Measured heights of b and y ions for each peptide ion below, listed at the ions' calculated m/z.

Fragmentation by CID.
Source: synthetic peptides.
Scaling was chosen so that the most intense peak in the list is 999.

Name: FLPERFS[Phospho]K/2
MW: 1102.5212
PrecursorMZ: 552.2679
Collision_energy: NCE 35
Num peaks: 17
261.160 150 b2
309.144 10 y4 2+
314.111 10 y2
358.213 10 b3
373.665 739 y5 2+
422.192 999 y6 2+
461.180 30 y3
478.734 20 y7 2+
479.215 40 b7 2+
487.255 190 b4
617.281 30 y4
643.356 30 b5
746.323 80 y5
790.425 30 b6
843.376 400 y6
956.460 40 y7
957.423 30 b7

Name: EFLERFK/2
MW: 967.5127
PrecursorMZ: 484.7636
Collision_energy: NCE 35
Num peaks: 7
277.118 285 b2
346.708 285 y5 2+
420.242 714 y6 2+
450.282 428 y3
579.325 428 y4
692.409 999 y5
822.414 285 b6

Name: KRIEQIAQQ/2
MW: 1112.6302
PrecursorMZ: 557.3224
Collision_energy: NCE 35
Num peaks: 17
275.135 200 y2
285.203 92 b2
328.198 31 b5 2+
346.172 292 y3
384.740 15 b6 2+
420.259 77 b7 2+
459.256 338 y4
484.288 968 b8 2+
493.275 230 y8 2+
527.330 615 b4
587.315 77 y5
655.389 338 b5
768.473 968 b6
829.441 46 y7
839.510 999 b7
967.568 860 b8
985.543 200 y8

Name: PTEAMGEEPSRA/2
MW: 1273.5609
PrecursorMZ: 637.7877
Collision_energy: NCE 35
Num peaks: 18
199.108 60 b2
328.150 30 b3
344.667 20 y6 2+
373.177 60 y7 2+
399.187 90 b4
438.698 10 y8 2+
474.216 20 y9 2+
530.228 30 b5
538.737 40 y10 2+
559.283 999 y5
587.249 60 b6
688.326 240 y6
716.292 270 b7
745.348 300 y7
876.388 160 y8
947.425 60 y9
1076.468 250 y10
1177.515 50 y11

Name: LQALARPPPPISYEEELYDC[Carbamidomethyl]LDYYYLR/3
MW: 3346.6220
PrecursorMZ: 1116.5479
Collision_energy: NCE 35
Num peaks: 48
426.271 10 b4
451.266 230 y3
614.330 350 y4
653.409 210 b6
702.904 20 b13 2+
767.425 100 b14 2+
777.393 350 y5
778.858 140 y11 2+
831.946 120 b15 2+
847.515 20 b8
892.420 430 y6
896.467 470 b16 2+
907.901 20 y13 2+
944.568 50 b9
953.009 889 b17 2+
1005.504 180 y7
1034.541 999 b18 2+
1041.620 10 b10
1053.954 10 y15 2+
1092.055 410 b19 2+
1097.470 20 y16 2+
1154.704 100 b11
1165.535 340 y8
1172.070 80 b20 2+
1228.612 370 b21 2+
1241.736 30 b12
1280.562 779 y9
1286.125 370 b22 2+
1299.591 20 y20 2+
1348.117 210 y21 2+
1367.657 619 b23 2+
1404.800 50 b13
1426.168 50 y22 2+
1443.625 579 y10
1449.189 579 b24 2+
1461.686 30 y23 2+
1518.228 20 y24 2+
1530.720 220 b25 2+
1533.842 40 b14
1553.747 90 y25 2+
1556.709 110 y11
1587.262 150 b26 2+
1662.885 20 b15
1685.752 50 y12
1791.928 20 b16
1814.794 20 y13
1905.012 10 b17
1943.837 10 y14

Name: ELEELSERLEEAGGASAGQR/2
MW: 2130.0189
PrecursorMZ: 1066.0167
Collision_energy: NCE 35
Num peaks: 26
518.268 125 y5
646.327 62 y7
651.331 375 y13 2+
703.348 312 y8
715.853 62 y14 2+
759.369 62 y15 2+
774.385 999 y9
807.386 62 b15 2+
815.911 749 y16 2+
880.432 812 y17 2+
886.421 62 b17 2+
903.428 749 y10
944.953 62 y18 2+
986.479 250 b8
1001.495 999 y19 2+
1032.470 312 y11
1099.563 125 b9
1145.555 437 y12
1228.606 500 b10
1357.648 562 b11
1428.685 187 b12
1542.728 62 b14
1613.765 187 b15
1700.797 62 b16
1771.834 62 b17
1956.915 125 b19

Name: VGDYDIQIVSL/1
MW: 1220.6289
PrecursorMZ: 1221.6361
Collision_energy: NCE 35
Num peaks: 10
435.187 20 b4
550.214 60 b5
559.345 60 y5
663.298 90 b6
672.429 20 y6
791.357 180 b7
904.441 759 b8
950.519 10 y8
1003.509 999 b9
1090.542 210 b10

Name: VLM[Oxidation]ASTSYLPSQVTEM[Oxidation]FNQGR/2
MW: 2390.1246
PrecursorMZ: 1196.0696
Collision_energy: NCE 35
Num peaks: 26
474.242 10 y4
621.310 30 y5
705.328 20 y12 2+
706.344 10 b7
768.346 50 y6
869.407 50 b8
897.388 30 y7
937.441 10 y16 2+
982.491 150 b9
998.436 130 y8
1089.993 20 y19 2+
1097.504 60 y9
1146.535 10 y20 2+
1166.576 20 b11
1225.563 20 y10
1294.635 10 b12
1312.595 20 y11
1393.703 60 b13
1409.648 999 y12
1494.751 10 b14
1522.732 220 y13
1623.793 10 b15
1685.795 60 y14
1770.829 10 b16
1772.827 40 y15
1873.875 20 y16

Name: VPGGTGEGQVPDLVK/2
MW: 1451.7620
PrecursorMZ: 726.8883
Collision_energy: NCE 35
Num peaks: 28
246.181 30 y2
311.171 30 b4
359.265 150 y3
412.219 20 b5
469.241 10 b6
474.292 30 y4
521.282 20 y10 2+
571.345 689 y5
598.283 100 b7
600.317 30 y12 2+
628.828 30 y13 2+
655.305 30 b8
670.413 180 y6
677.354 999 y14 2+
783.363 130 b9
798.472 40 y7
855.493 210 y8
882.432 340 b10
979.484 20 b11
984.536 60 y9
1041.557 160 y10
1094.511 130 b12
1142.605 60 y11
1199.627 30 y12
1207.595 110 b13
1256.648 150 y13
1306.664 70 b14
1353.701 10 y14

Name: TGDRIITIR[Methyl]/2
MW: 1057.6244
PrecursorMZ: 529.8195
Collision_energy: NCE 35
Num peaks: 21
159.076 10 b2
189.135 300 y1
215.606 20 b4 2+
272.148 10 b5 2+
274.103 20 b3
302.219 200 y2
328.690 20 b6 2+
379.214 20 b7 2+
393.271 999 y6 2+
403.266 140 y3
430.204 120 b4
435.756 10 b8 2+
450.785 240 y7 2+
479.296 30 y8 2+
516.350 250 y4
543.289 20 b5
629.434 260 y5
656.373 80 b6
757.420 150 b7
870.504 320 b8
900.562 10 y7